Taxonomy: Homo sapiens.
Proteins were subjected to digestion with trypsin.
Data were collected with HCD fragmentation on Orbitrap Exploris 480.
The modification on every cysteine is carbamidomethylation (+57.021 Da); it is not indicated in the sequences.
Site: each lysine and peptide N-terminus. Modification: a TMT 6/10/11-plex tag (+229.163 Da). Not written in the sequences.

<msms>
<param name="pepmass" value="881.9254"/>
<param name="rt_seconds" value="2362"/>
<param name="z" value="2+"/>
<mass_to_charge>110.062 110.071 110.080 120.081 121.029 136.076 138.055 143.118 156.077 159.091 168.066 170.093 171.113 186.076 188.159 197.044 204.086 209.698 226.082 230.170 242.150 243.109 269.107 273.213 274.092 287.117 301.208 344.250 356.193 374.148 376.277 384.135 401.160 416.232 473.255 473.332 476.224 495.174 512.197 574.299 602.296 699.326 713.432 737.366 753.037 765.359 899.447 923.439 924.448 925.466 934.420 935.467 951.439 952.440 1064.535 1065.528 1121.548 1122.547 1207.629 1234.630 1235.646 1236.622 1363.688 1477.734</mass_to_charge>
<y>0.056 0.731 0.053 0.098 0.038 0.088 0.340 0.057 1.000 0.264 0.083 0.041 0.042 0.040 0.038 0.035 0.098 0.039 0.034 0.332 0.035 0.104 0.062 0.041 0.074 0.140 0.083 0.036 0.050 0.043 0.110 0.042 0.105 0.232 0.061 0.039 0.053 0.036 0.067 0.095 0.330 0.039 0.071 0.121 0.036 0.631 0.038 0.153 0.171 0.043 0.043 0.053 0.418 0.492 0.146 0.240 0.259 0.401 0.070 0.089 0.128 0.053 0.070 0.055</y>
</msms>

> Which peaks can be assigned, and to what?
y1+ +H: 156.077
y2+ +M: 287.117
y3+ +N: 401.160
y6+ +GLQ: 699.326
b1+ +A: 301.208
b2+ +D: 416.232
b3+ +G: 473.255
b4+ +E: 602.296
b5+ +Y: 765.359
b6+ +W: 951.439
b7+ +L: 1064.535
b8+ +G: 1121.548
b9+ +L: 1234.630
y2-H2O+: 269.107
y3-NH3+: 384.135
y4-NH3+: 512.197
a1+: 273.213
a4+: 574.299
a5+: 737.366
int. LG-CO: 143.118
int. LG: 171.113
int. LQ: 242.150
int. QN: 243.109
int. LQN: 356.193
int. QNM: 374.148
immonium H: 110.071
immonium Y: 136.076
immonium W: 159.091
intact tag: 230.170
b6+ 13C: 952.440

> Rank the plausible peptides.
ADGEYWLGLQNMH 0.99

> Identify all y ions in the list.
y1, y2, y3 and y6.

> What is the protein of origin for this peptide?
Microfibril-associated glycoprotein 4 (MFAP4, P55083), residues 106 to 118.

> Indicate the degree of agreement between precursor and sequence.
Calculated m/z: 881.9246; error: +0.9 ppm.

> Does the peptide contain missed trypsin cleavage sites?
There are none.